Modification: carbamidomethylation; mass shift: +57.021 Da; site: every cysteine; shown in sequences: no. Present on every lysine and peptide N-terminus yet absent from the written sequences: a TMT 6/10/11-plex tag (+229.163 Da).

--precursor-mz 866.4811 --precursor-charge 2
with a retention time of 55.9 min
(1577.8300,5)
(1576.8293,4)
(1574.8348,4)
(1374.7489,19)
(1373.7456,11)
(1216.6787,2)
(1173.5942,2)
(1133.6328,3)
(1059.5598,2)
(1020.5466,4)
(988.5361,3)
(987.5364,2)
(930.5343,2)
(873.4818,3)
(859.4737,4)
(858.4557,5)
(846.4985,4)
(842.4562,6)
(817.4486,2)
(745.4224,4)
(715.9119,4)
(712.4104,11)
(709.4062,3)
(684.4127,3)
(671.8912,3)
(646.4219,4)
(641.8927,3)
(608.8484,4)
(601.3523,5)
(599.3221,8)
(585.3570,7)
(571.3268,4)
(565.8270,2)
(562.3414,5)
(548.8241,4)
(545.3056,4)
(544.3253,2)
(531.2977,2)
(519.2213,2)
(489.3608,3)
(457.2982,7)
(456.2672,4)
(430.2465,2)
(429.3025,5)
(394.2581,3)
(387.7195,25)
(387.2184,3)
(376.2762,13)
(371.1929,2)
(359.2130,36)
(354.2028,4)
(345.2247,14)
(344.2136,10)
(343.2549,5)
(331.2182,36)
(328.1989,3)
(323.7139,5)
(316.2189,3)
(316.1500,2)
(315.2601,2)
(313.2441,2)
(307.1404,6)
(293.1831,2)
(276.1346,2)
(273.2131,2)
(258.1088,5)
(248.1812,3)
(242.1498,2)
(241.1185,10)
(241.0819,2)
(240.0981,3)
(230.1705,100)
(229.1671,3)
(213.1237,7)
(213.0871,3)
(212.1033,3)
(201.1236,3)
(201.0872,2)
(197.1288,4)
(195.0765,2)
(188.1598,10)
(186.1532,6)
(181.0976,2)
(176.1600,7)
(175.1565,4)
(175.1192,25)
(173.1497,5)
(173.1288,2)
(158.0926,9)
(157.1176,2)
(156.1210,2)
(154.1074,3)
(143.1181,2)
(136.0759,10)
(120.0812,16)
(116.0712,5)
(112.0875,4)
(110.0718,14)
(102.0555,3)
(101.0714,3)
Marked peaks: imm(Q) 101.0714; imm(E) 102.0555; imm(R-NH3) 112.0875; imm(F) 120.0812; y1-NH3 158.0926; y1 175.1192; tag ion 230.1705; AEG-H2O internal 240.0981; AEG internal 258.1088; y3-NH3 328.1989; a1 331.2182; y3 345.2247; PE(+14.02)L internal 354.2028; b1 359.2130; AEGL internal 371.1929; b2 456.2672; y5 545.3056; a3 571.3268; b3 599.3221; a4 684.4127; b4 712.4104; y7 745.4224; b5 859.4737; y8 873.4818; b6 987.5364; y9 1020.5466; y10 1133.6328; y12 1373.7456; y12 isotope 1374.7489
Peptide call: EPE(+14.02)LFQTVAEGLR
Confidence: 90%
Mass error: +4.1 ppm | Cleavages seen: 9 of 12 | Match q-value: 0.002 | Observed mass: 1730.948 Da | Residues whose order the peaks leave open: T7-V8, A9-E10, G11-L12

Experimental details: The origin of the sample is Mus musculus. Cleaved with trypsin. The instrument was Q Exactive, and the fragmentation method was HCD.